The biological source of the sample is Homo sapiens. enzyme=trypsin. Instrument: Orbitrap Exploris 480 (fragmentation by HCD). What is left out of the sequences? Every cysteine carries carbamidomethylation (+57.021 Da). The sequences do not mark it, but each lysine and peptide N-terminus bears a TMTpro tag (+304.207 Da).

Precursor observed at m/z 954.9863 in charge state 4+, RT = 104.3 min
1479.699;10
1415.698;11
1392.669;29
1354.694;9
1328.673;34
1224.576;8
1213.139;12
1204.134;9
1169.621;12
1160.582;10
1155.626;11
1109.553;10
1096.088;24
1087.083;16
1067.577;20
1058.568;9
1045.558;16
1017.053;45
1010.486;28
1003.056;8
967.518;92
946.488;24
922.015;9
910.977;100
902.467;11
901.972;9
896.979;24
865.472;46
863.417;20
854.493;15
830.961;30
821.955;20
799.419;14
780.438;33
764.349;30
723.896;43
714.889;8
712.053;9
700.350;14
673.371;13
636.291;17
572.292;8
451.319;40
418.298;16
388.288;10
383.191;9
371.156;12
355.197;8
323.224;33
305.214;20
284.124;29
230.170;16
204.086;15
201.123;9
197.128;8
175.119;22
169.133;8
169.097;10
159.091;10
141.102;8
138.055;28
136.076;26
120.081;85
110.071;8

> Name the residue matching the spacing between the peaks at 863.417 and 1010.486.
The separation is 147.069, consistent with phenylalanine (F) at residue mass 147.068.

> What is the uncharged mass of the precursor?
Subtract 1.00728 from the m/z and multiply the result by 4: 3815.916 Da.

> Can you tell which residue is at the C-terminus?
The residue is arginine (R).

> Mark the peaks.
175.119: y1 +R
636.291: y4 +WM(+15.99)Q
764.349: y5 +Q
863.417: y6 +V
1010.486: y7 +F
1109.553: y8 +V
1224.576: y9 +D
1392.669: y11 +PA
1479.699: y12 +S
673.371: b9++
723.896: b10++ +T
780.438: b11++ +I
830.961: b12++ +T
910.977: b13++ +C
967.518: b14++ +L
1017.053: b15++ +V
1067.577: b16++ +T
1096.088: b17++ +G
1169.621: b18++ +F
1213.139: b19++ +S
1354.694: b22++ +PAD
572.292: y4-CH4SO
700.350: y5-CH4SO
799.419: y6-CH4SO
946.488: y7-CH4SO
1045.558: y8-CH4SO
1160.582: y9-CH4SO
1328.673: y11-CH4SO
1415.698: y12-CH4SO
714.889: b10-H2O++
821.955: b12-H2O++
901.972: b13-H2O++
902.467: b13-NH3++
1058.568: b16-H2O++
1087.083: b17-H2O++
1204.134: b19-H2O++
141.102: internal PA-CO
169.097: internal PA
201.123: internal VT
284.124: internal PAD
371.156: internal SPAD
383.191: internal PADV
120.081: Imm-F
159.091: Imm-W
305.214: cleaved tag

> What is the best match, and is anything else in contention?
EQLNLRESATITCLVTGFSPADVFVQWM(+15.99)QR
How sure: 99%

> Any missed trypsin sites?
The enzyme failed to cut after R6, giving a count of 1.

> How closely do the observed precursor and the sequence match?
Calculation gives m/z 954.9898, hence an error of -3.6 ppm.